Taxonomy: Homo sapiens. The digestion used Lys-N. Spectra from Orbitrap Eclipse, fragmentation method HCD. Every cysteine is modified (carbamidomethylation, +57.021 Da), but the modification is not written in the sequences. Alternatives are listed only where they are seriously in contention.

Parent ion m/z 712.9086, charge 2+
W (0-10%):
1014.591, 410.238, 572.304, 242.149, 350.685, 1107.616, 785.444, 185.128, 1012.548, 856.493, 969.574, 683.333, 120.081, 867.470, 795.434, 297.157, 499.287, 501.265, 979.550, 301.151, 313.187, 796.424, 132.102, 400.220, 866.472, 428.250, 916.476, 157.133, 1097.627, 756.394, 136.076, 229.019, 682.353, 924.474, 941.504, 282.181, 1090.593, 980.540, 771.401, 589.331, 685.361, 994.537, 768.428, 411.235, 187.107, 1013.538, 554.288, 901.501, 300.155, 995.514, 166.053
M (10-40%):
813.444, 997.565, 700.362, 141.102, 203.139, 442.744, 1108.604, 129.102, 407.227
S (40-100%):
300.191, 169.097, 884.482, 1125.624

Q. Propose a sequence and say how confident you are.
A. KGDVTAQIALQPAL
Probability: 99%

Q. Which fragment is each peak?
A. 132.102: y1, 203.139: y2, 300.191: y3, 428.250: y4, 301.151: b3, 400.220: b4, 501.265: b5, 572.304: b6, 700.362: b7, 350.685: b7^2+, 813.444: b8, 407.227: b8^2+, 884.482: b9, 442.744: b9^2+, 997.565: b10, 499.287: b10^2+, 1125.624: b11, 185.128: y2-H2O, 282.181: y3-H2O, 410.238: y4-H2O, 169.097: b2-NH3, 554.288: b6-H2O, 682.353: b7-H2O, 683.333: b7-NH3, 795.434: b8-H2O, 796.424: b8-NH3, 866.472: b9-H2O, 979.550: b10-H2O, 980.540: b10-NH3, 1107.616: b11-H2O, 1108.604: b11-NH3, 856.493: a9, 969.574: a10, 1097.627: a11, 242.149: internal QI, 297.157: internal QPA, 313.187: internal AQI